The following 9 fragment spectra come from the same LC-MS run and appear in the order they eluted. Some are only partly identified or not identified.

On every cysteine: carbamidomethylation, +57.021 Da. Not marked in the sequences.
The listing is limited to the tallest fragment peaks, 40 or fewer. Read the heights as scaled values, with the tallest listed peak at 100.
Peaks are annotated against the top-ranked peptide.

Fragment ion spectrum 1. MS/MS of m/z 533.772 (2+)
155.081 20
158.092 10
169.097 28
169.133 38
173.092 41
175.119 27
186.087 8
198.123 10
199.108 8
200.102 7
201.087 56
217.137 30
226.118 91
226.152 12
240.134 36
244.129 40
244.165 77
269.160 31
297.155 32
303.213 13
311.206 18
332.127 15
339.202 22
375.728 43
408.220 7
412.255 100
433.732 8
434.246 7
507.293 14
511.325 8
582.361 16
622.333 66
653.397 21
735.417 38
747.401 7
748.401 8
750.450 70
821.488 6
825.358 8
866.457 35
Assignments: y1-NH3 = 158.092, a2 = 173.092, y1 = 175.119, b2 = 201.087, y2 = 303.213, b3 = 332.127, y7++ = 433.732, y5 = 622.333, y6 = 735.417, y7 = 866.457
Top hit: AEMLSTMKR (99%)
Mods: none
Formula: C43H79N13O14S2
Protein match: Glutamine synthetase (glnA, Q5LR37)
Protein positions: 194-202
Taxon: Ruegeria pomeroyi
Order not fixed by the main ion series: A1-E2, S5-M7
Likely co-fragmented peptide: AATAPAAVPAPK/2 at m/z 532.81, with b3 = 244.129, y2 = 244.165, y4 = 412.255, y5 = 511.325, y6 = 582.361, y7 = 653.397, y8 = 750.450, y9 = 821.488

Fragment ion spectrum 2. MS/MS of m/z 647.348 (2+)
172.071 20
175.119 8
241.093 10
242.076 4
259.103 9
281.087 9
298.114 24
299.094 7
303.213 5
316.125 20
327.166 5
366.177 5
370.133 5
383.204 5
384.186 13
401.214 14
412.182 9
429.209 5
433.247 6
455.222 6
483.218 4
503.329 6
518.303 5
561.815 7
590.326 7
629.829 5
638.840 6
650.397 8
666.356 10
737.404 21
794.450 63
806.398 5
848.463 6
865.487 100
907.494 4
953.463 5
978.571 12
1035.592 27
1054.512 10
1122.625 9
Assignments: b2 = 172.071, b3-H2O = 241.093, b3-NH3 = 242.076, b3 = 259.103, b4-H2O = 298.114, b4-NH3 = 299.094, y2 = 303.213, b4 = 316.125, a5 = 401.214, b5-NH3 = 412.182, b5 = 429.209, y8++ = 433.247, b6-NH3 = 483.218, y4 = 503.329, y10++ = 518.303, y11++ = 561.815, y12++ = 590.326, parent-NH3++ = 638.840, y5 = 650.397, y7 = 794.450, y8-NH3 = 848.463, y8 = 865.487, y9 = 978.571, y10 = 1035.592, y11 = 1122.625
Top hit: NGSGIAGSFTVRK (99%)
Mods: none
Formula: C55H92N18O18
Protein match: Large ribosomal subunit protein bL19 (rplS, Q5LNE8)
Protein positions: 54-66
Taxon: Ruegeria pomeroyi
Order not fixed by the main ion series: G7-S8, T10-V11, R12-K13

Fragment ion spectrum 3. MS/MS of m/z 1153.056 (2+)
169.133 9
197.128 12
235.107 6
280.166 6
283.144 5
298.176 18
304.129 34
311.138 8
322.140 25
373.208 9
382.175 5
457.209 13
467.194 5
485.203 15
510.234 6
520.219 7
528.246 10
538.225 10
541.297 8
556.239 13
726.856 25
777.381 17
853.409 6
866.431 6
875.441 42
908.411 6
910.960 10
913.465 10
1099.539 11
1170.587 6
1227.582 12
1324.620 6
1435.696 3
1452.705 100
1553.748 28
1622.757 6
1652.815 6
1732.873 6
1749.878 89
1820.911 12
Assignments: int. PV-CO = 169.133, int. PV = 197.128, int. SF = 235.107, int. PVT-H2O = 280.166, int. FY-CO = 283.144, int. PVT = 298.176, b3-H2O = 304.129, int. FY = 311.138, b3 = 322.140, y3 = 373.208, int. FYA = 382.175, a4 = 457.209, b4-H2O = 467.194, b4 = 485.203, a5 = 528.246, b5-H2O = 538.225, y5 = 541.297, b5 = 556.239, y14++ = 726.856, y15++ = 777.381, b8 = 853.409, y17-H2O++ = 866.431, y17++ = 875.441, y18++ = 910.960, y8 = 913.465, y10 = 1099.539, y14 = 1452.705, y15 = 1553.748, y16 = 1652.815, y17 = 1749.878, y18 = 1820.911
Top hit: SSFYAPVTPQGAGESERPAPEK (99%)
Mods: none
Formula: C101H153N27O35
Protein match: (S)-ureidoglycine aminohydrolase cupin domain-containing protein (SPO3326, Q5LN86)
Protein positions: 2-23
Taxon: Ruegeria pomeroyi
Order not fixed by the main ion series: S1-F3, P9-A12, G13-E14, S15-R17, P18-A19, P20-K22

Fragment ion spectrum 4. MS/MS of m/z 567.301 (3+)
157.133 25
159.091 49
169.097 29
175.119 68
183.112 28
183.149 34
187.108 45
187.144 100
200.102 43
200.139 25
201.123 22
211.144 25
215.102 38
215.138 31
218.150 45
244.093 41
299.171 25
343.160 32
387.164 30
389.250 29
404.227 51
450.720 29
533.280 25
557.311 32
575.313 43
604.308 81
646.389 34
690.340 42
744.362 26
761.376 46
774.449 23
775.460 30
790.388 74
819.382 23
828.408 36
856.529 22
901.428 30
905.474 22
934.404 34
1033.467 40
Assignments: b2 = 200.102, b3 = 299.171, y7 = 819.382, y8 = 934.404
Top hit: AQVLVAALDDDNQVTK (90%)
Mods: none
Formula: C72H122N20O27
Protein match: Glutathione-regulated potassium-efflux system protein (SPO1424, Q5LTJ0)
Protein positions: 488-503
Taxon: Ruegeria pomeroyi
Order not fixed by the main ion series: A1-Q2, L4-L8, D10-K16
Likely co-fragmented peptide: VDQWAEWAK/2 at m/z 566.77, with b2 = 215.102, y2 = 218.150, b3 = 343.160, y3 = 404.227, y5 = 604.308, y6 = 790.388, y8 = 1033.467

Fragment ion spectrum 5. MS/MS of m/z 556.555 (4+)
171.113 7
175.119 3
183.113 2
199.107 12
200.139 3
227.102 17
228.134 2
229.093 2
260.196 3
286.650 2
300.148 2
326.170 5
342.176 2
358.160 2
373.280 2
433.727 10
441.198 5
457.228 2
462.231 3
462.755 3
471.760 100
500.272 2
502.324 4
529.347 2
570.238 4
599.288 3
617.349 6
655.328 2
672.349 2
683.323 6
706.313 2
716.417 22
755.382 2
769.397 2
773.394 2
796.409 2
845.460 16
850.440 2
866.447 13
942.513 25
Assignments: y1 = 175.119, a2 = 200.139, b2 = 228.134, b6-H2O++ = 286.650, y5++ = 300.148, y8++ = 433.727, y4 = 462.231, b10-H2O++ = 500.272, y5 = 599.288, b7-NH3 = 672.349, y7 = 769.397, b8-NH3 = 773.394, y8 = 866.447
Top hit: QVAPHGVTINNLLPGIHATDR (90%)
Mods: none
Formula: C97H159N31O29
Protein match: Oxidoreductase, short chain dehydrogenase/reductase family (SPO2692, Q5LQ04)
Protein positions: 170-190
Taxon: Ruegeria pomeroyi
Order not fixed by the main ion series: Q1-V2, A3-L13, G15-I16, A18-D20
Likely co-fragmented peptide: AVPEVDELLK/2 at m/z 556.81, with b2 = 171.113, y2 = 260.196, y3 = 373.280, y4 = 502.324, y5 = 617.349, y6 = 716.417, y7 = 845.460, y8 = 942.513

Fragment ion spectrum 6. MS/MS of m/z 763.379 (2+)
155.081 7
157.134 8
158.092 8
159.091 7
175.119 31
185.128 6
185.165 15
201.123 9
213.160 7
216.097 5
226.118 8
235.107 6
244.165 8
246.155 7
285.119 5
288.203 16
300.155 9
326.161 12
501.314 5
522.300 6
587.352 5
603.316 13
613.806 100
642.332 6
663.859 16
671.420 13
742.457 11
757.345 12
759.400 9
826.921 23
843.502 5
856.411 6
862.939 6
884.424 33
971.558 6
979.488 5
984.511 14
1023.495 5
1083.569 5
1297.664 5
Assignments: a2 = 157.134, y1-NH3 = 158.092, imm(W) = 159.091, y1 = 175.119, b2 = 185.128, int. NT = 216.097, int. FS = 235.107, b3 = 300.155, y9++ = 613.806, b5 = 642.332, y7 = 884.424, y8-NH3 = 1023.495
Top hit: ALDWRPYFSNTR (90%)
Mods: none
Formula: C70H100N20O19
Protein match: ErfK/YbiS/YcfS/YnhG family protein/Tat domain protein (SPO0075, Q5LWL8)
Protein positions: 64-75
Taxon: Ruegeria pomeroyi
Order not fixed by the main ion series: A1-L2, W4-R5, P6-T11

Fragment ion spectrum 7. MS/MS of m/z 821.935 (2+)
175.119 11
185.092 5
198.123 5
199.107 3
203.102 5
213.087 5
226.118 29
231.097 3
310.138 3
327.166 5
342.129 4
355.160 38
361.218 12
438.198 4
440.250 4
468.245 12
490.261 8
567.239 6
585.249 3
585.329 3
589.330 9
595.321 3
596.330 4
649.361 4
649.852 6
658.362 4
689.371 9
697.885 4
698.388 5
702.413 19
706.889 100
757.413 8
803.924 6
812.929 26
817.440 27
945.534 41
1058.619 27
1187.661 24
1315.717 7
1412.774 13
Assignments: y1 = 175.119, int. PQ-CO = 198.123, int. TP = 199.107, a2 = 203.102, b2-H2O = 213.087, int. PQ = 226.118, b2 = 231.097, b3-H2O = 310.138, int. TPQ = 327.166, int. PQE = 355.160, y3 = 361.218, b4-H2O = 438.198, int. PQEI = 468.245, y4 = 490.261, b5-H2O = 567.239, b5 = 585.249, y10-H2O++ = 585.329, y5 = 589.330, y11-H2O++ = 649.361, y11-NH3++ = 649.852, y11++ = 658.362, y12-H2O++ = 697.885, y12-H2O++ iso1 = 698.388, y6 = 702.413, y12++ = 706.889, y13++ = 757.413, parent-H2O++ = 812.929, y7 = 817.440, y8 = 945.534, y9 = 1058.619, y10 = 1187.661, y11 = 1315.717, y12 = 1412.774
Top hit: ETPQEIKDLVESVR (99%)
Mods: none
Formula: C70H119N19O26
Protein match: Sodium/solute symporter family protein (SPO1810, Q5LSF8)
Protein positions: 570-583
Taxon: Ruegeria pomeroyi
Order not fixed by the main ion series: S12-V13

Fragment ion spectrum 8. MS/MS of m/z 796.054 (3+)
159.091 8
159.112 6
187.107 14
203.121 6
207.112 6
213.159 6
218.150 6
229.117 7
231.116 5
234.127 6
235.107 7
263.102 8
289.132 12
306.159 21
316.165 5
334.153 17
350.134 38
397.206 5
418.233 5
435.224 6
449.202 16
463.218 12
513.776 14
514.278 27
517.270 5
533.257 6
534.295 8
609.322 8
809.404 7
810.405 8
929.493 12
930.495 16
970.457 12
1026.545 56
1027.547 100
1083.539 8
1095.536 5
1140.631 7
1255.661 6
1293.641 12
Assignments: imm(W) = 159.091, a2 = 306.159, b2 = 334.153, y18++ = 970.457, y10 = 1095.536, y12 = 1293.641
Top hit: WFIFNSPSNPTGAGYSRDELK (60%) or anything else (40%)

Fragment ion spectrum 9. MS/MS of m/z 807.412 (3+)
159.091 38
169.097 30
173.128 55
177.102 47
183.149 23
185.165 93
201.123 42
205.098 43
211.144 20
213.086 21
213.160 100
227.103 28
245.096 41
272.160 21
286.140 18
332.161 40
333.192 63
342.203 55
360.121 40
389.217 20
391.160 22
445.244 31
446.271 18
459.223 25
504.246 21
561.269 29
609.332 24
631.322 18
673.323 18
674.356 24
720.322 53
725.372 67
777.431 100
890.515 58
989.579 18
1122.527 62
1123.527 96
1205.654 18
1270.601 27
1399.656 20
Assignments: imm(W) = 159.091, a2 = 177.102, b2 = 205.098, int. DLG = 286.140, int. PAY = 332.161, y2 = 333.192, int. PM(+15.99)D = 360.121, y6++ = 389.217, b4 = 391.160, int. LPAY = 445.244, y3 = 446.271, b5 = 504.246, b6 = 561.269, y4 = 609.332, int. PAYLW = 631.322, int. PM(+15.99)DTVL = 673.323, b7 = 674.356, y12++ = 725.372, y6 = 777.431, y7 = 890.515, y8 = 989.579, y10 = 1205.654
Top hit: GFADLGIAPEPM(+15.99)DTVLPAYLWK (99%)
Mods: oxidation on M12
Formula: C114H170N24O32S
Protein match: NADH ubiquinone oxidoreductase, putative (SPO3772, Q5LLZ2)
Protein positions: 287-308
Taxon: Ruegeria pomeroyi
Order not fixed by the main ion series: G1-F2, A3-D4, A8-E10, P11-M12, D13-T14, P17-A18, W21-K22

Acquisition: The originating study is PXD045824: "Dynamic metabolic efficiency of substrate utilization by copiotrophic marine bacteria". The study covers Alteromonas macleodii and Ruegeria pomeroyi DSS-3. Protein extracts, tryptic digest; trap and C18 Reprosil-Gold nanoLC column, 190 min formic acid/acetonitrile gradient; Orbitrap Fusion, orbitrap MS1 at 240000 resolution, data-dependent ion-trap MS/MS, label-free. Recorded for this sample: strain: DSS-3; material: cells; medium: acetate. Proteolysis: trypsin. Instrument | Orbitrap Fusion.